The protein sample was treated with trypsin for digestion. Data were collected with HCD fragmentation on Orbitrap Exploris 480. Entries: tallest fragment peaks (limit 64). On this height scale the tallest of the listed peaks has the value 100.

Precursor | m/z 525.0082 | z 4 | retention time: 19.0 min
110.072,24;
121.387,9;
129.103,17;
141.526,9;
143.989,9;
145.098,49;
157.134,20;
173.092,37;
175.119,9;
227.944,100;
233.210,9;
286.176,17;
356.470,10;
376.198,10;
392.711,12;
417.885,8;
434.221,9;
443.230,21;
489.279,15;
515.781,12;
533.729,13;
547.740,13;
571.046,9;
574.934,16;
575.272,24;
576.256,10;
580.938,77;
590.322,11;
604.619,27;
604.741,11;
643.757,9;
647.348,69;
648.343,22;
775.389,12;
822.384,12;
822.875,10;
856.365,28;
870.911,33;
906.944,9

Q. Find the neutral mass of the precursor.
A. Subtract 1.00728 from the m/z and multiply the result by 4: 2096.004 Da.

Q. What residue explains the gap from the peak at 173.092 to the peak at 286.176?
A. For a gap of 113.084, the match is leucine or isoleucine (L/I), with residue mass 113.084.

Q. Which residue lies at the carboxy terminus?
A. Residue: arginine (R).

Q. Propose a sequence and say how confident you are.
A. TALAPGNDRNSDTHGTLGSGR
ID confidence: very strong

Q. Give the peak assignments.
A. 110.07 [imm H], 145.10 [a2], 173.09 [b2], 175.12 [y1], 286.18 [b3], 376.20 [y4], 392.71 [y8^2], 434.22 [y9-H2O^2], 443.23 [y9^2], 489.28 [y5], 580.94 [y17^3], 590.32 [y6], 604.62 [y18^3], 647.35 [y7], 822.38 [y16^2], 870.91 [y17^2]